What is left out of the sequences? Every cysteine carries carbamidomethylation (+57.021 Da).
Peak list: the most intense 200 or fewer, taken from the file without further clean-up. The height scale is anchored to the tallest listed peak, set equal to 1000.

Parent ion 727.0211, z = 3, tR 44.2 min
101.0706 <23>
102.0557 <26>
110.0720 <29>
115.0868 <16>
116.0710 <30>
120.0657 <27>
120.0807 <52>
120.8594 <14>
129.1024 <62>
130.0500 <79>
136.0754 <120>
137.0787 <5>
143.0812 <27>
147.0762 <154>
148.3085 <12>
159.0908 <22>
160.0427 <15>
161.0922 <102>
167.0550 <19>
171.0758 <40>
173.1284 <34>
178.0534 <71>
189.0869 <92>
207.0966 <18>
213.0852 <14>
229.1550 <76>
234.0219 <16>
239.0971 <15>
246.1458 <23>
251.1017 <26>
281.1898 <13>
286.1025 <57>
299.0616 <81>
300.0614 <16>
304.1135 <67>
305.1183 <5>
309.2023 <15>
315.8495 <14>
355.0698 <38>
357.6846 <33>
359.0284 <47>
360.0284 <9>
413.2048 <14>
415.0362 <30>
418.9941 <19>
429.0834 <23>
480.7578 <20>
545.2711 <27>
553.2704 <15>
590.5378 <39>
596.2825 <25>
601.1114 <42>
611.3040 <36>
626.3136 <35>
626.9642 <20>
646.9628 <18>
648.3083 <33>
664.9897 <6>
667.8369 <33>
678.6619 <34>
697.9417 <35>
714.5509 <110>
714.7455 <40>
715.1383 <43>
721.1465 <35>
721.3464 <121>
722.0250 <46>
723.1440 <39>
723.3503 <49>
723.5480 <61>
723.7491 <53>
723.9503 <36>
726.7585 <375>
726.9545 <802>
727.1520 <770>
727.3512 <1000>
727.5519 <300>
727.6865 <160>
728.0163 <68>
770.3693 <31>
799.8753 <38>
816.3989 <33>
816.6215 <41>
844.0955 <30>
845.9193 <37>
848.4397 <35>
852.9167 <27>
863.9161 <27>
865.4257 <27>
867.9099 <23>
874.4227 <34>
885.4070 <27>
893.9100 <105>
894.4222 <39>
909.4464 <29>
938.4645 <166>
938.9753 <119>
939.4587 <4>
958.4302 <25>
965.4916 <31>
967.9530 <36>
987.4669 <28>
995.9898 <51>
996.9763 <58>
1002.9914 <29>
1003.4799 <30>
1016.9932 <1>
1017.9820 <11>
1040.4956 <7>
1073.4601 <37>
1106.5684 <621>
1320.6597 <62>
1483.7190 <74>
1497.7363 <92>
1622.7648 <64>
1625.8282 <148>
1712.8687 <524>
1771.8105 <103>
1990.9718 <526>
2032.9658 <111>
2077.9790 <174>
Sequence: TSDYSKYLDSRRAQDFVQ (secure)
Mods: none
Calculated mass: 2178.0342 Da
Mass error: +3.4 ppm
Backbone bonds with an ion: 12 of 17
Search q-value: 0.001
Order not fixed by the main ion series: S10-D15
Peak assignments: Q immonium at 101.07; F immonium at 120.08; y1-NH3 at 130.05; Y immonium at 136.08; Y immonium isotope at 137.08; y1 at 147.08; a2 at 161.09; b2-H2O at 171.08; b2 at 189.09; y2 at 246.15; internal YS at 251.10; b3-H2O at 286.10; b3 at 304.11; b3 isotope at 305.12; y9-NH3^2 at 545.27; y10^2 at 611.30; y11^2 at 667.84; precursor-NH3^3 at 721.35; y14-NH3^2 at 848.44; b15-NH3^2 at 885.41; b15^2 at 893.91; y15^2 at 938.46; b16-H2O^2 at 958.43; y16-NH3^2 at 987.47; y16^2 at 995.99; b17^2 at 1016.99; b9 at 1073.46; y9 at 1106.57; y12 at 1497.74; y13 at 1625.83; y14 at 1712.87; y16 at 1990.97; b17 at 2032.97; y17 at 2077.98

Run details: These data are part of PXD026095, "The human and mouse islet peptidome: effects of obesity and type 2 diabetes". The study covers Homo sapiens and Mus musculus. There was no protease digestion in this experiment. Instrument used: Q Exactive.